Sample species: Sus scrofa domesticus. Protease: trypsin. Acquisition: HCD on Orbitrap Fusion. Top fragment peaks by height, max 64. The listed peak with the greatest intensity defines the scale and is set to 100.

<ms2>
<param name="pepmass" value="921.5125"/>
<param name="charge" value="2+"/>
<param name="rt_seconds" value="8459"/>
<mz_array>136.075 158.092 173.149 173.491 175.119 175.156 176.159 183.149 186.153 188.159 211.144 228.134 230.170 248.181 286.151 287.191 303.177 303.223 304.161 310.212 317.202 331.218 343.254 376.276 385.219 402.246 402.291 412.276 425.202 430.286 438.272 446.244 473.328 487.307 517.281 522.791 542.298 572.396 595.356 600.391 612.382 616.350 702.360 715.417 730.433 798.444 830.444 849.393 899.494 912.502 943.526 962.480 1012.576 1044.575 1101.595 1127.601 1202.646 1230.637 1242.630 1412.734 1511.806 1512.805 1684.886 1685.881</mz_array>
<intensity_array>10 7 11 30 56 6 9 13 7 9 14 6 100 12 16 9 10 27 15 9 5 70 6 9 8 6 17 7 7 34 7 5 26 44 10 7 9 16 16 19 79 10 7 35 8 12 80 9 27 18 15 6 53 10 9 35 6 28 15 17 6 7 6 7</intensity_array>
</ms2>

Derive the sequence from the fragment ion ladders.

The 2+ precursor ion, m/z 921.5125, has neutral mass 1841.010 Da.

y ions: C-terminus first, starting mass water plus a proton (19.018):
y1 175.119: +156.101 = R
y2 303.177: +128.058 = Q
y3 402.246: +99.069 = V
y5 612.382: +210.136 = perhaps L/I + P (order unknown)
y 798.444: +186.062 = perhaps W, or A + D, or E + G (order unknown)
y 899.494: +101.050 = T
y 1012.576: +113.082 = L/I
y 1127.601: +115.025 = D
y 1242.630: +115.029 = D
y 1412.734: +170.104 = perhaps A + V, or G + L/I (order unknown)
y 1511.806: +99.072 = V
From the last y ion to the whole peptide (MH+): 330.21 = T with the terminal +229.16

b series from the N-terminal end, starting value H+ (1.007):
b1 331.218: +330.211 = T with the terminal +229.16
b2 430.286: +99.068 = V
b3 487.307: +57.021 = G
b4 600.391: +113.084 = L/I
b5 715.417: +115.026 = D
b6 830.444: +115.027 = D
b7 943.526: +113.082 = L/I
b8 1044.575: +101.049 = T
b9 1101.595: +57.020 = G
b10 1230.637: +129.042 = E

From these steps alone: [TMT6plex]-TVGLDDLTGE[210.136 Da]VQR. Each L may be isoleucine.

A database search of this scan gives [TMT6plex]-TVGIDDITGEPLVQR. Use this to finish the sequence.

- PL: calculated 210.137, observed 210.136
Total: 1841.010 Da calculated, 1841.010 Da from the precursor.

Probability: 0.99
Assignments:
mz,ion
158.092,y1-NH3+
175.119,y1+
183.149,int PL-CO
211.144,int PL
228.134,int VQ
230.170,whole tag
286.151,y2-NH3+
303.177,y2+
303.223,a1+
310.212,int PLV
331.218,b1+
385.219,y3-NH3+
402.246,y3+
402.291,a2+
412.276,b2-H2O+
430.286,b2+
438.272,int PLVQ
487.307,b3+
572.396,a4+
595.356,y5-NH3+
600.391,b4+
612.382,y5+
715.417,b5+
798.444,y7+
830.444,b6+
899.494,y8+
912.502,prec-H2O++
943.526,b7+
1012.576,y9+
1044.575,b8+
1101.595,b9+
1127.601,y10+
1202.646,a10+
1230.637,b10+
1242.630,y11+
1412.734,y13+
1511.806,y14+
1512.805,y14+ isotope